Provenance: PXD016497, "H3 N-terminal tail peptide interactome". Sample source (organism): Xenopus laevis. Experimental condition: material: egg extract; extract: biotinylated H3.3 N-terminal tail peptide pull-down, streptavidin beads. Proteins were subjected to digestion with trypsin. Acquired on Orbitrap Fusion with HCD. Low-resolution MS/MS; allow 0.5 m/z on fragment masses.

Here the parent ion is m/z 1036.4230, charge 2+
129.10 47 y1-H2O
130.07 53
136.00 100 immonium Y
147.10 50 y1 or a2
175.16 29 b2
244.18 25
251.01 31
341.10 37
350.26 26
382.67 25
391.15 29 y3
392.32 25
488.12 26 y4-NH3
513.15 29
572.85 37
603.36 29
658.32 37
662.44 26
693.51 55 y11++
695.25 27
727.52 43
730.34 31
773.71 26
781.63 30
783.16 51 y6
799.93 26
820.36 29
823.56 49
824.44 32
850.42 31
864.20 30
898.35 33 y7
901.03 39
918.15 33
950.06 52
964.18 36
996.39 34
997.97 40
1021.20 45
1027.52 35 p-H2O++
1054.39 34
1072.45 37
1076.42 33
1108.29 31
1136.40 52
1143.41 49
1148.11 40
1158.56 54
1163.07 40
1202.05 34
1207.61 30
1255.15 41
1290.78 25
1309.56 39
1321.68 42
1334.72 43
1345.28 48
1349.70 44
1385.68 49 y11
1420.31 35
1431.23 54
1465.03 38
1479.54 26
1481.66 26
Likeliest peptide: SSYSFDPDQFDMM(+15.99)NPFK
Posterior probability: 60%
Competing matches: SSYSFDPDQFDM(+15.99)MNPFK (35%)
Too few site-determining ions to place the modification firmly.